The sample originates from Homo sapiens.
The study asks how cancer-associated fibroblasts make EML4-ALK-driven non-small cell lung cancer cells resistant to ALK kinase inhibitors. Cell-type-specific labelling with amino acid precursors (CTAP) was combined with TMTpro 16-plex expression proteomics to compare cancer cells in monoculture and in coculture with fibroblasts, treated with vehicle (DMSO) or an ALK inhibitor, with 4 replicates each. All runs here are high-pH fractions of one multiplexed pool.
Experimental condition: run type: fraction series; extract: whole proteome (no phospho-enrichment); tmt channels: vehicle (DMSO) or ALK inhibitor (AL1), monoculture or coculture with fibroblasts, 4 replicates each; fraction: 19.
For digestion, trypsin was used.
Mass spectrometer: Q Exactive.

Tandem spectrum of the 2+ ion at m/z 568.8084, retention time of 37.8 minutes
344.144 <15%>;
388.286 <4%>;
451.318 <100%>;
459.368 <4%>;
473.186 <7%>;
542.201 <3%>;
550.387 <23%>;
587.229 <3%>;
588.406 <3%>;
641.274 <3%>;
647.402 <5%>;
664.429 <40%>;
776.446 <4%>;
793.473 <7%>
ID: DDLENVK[+304.2071]
P(correct): 0.98
Alternatives: -
Error: -2.0 ppm
Intensity explained: 92%
Backbone bonds with an ion: 4 of 6
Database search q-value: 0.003
Observed mass: 1135.602 Da
Fragment assignments:
* 451.318 = y1
* 550.387 = y2
* 664.429 = y3
* 793.473 = y4
* 344.144 = b3
* 473.186 = b4
* 587.229 = b5
* 647.402 = y3-NH3
* 776.446 = y4-NH3